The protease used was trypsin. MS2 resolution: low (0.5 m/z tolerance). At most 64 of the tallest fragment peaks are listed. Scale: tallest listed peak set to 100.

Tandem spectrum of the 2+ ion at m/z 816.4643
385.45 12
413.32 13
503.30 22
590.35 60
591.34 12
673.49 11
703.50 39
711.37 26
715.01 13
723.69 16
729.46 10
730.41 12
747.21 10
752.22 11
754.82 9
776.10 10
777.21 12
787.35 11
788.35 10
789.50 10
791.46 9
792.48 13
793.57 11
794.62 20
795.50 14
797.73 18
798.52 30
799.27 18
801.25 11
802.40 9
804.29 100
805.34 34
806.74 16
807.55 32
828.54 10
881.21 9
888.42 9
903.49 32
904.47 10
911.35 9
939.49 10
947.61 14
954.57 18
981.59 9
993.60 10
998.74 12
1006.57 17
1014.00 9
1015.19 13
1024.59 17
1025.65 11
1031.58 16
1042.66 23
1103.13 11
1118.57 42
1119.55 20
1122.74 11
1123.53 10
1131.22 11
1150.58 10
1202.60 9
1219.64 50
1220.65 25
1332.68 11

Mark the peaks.
503.30  y4
590.35  y5 +S
703.50  y6 +L
804.29  y7 +T
903.49  y8 +V
1031.58  y9 +Q
1118.57  y10 +S
1219.64  y11 +T
1332.68  y12 +I
413.32  b4
729.46  b7 +TSQ
828.54  b8 +V
1042.66  b10 +TL
1202.60  y11-NH3
711.37  b7-H2O
1024.59  b10-H2O
807.55  parent-H2O++
591.34  y5 M+1
805.34  y7 M+1
904.47  y8 M+1
1025.65  b10-H2O M+1
1119.55  y10 M+1
1220.65  y11 M+1

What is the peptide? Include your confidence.
VSIITSQVTLSELNK
Assignment confidence: 99%
Not ruled out: none close

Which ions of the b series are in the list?
b4, b7, b8 and b10.

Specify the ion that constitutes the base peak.
The signal at m/z 804.29 corresponds to y7, namely the last 7 residues (TLSELNK), charge 1+.

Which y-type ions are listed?
y4, y5, y6, y7, y8, y9, y10, y11 and y12.